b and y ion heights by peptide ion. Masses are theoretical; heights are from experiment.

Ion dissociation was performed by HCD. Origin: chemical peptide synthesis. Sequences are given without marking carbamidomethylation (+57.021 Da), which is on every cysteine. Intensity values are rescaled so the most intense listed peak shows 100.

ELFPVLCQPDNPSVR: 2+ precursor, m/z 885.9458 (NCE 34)
175.119   34 y1
243.134   46 b2
361.219   4 y3
390.202   5 b3
458.272   29 y4
572.315   64 y5
586.324   3 b5
691.348   21 y12^2+
764.882   8 y13^2+
784.395   100 y7
912.453   31 y8
1072.484   86 y9
1185.568   73 y10
1284.636   16 y11
1381.689   79 y12
1528.758   12 y13

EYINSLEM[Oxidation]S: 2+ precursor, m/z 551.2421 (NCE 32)
106.050   38 y1
253.085   100 y2
293.113   73 b2
382.128   19 y3
406.197   10 b3
495.212   12 y4
520.240   5 b4
582.244   7 y5
607.272   17 b5
696.287   1 y6
720.356   8 b6
809.371   3 y7
849.399   7 b7
996.434   1 b8

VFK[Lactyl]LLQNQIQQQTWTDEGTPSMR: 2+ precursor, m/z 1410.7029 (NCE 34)
175.119   28 y1
247.144   7 b2
447.260   100 b3
490.244   65 y4
560.344   23 b4
591.292   7 y5
648.313   30 y6
673.428   12 b5
777.356   52 y7
892.383   15 y8
993.431   31 y9
1043.588   9 b8
1179.510   22 y10
1280.558   28 y11
1408.616   27 y12
1536.675   21 y13
1664.733   20 y14
1777.817   12 y15

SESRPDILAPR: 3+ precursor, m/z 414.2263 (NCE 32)
136.589   1 y2^2+
172.108   1 y3^2+
175.119   41 y1
217.082   20 b2
228.650   1 y4^2+
272.172   22 y2
304.114   1 b3
336.651   3 b6^2+
343.209   32 y3
391.232   6 y7^2+
456.293   30 y4
460.215   4 b4
469.283   4 y8^2+
485.254   2 b9^2+
512.799   100 y9^2+
569.377   7 y5
577.320   16 y10^2+
672.295   25 b6
684.404   1 y6
781.457   6 y7
785.379   13 b7
898.463   1 b8
969.500   1 b9

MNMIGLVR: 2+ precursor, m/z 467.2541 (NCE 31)
175.119   28 y1
246.091   73 b2
274.187   3 y2
279.192   1 y5^2+
377.131   17 b3
387.271   9 y3
401.734   1 y7^2+
444.293   100 y4
547.237   1 b5
557.377   44 y5
688.417   55 y6
802.460   36 y7

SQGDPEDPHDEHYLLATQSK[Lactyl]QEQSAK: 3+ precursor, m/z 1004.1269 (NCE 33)
147.113   29 y1
216.098   100 b2
388.146   51 b4
690.342   69 y6
977.490   76 y8
1105.548   47 y9
1141.556   84 y19^2+
1206.596   63 y10
1277.633   77 y11

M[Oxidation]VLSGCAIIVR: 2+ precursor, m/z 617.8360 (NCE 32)
175.119   100 y1
247.111   24 b2
274.187   3 y2
360.195   15 b3
387.271   1 y3
447.227   3 b4
500.355   2 y4
571.393   4 y5
788.445   3 y7
848.400   8 b8
875.477   1 y8
961.485   9 b9

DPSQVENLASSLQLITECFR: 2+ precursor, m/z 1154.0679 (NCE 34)
175.119   21 y1
213.087   20 b2
300.119   19 b3
322.187   13 y2
428.178   52 b4
482.218   40 y3
527.246   40 b5
611.261   13 y4
656.289   20 b6
712.308   68 y5
770.332   12 b7
825.392   38 y6
883.416   19 b8
938.476   33 y7
954.453   6 b9
1066.535   30 y8
1179.619   19 y9
1266.651   38 y10
1353.683   84 y11
1424.720   100 y12
1537.804   23 y13
1651.847   27 y14
1780.890   33 y15
1879.958   11 y16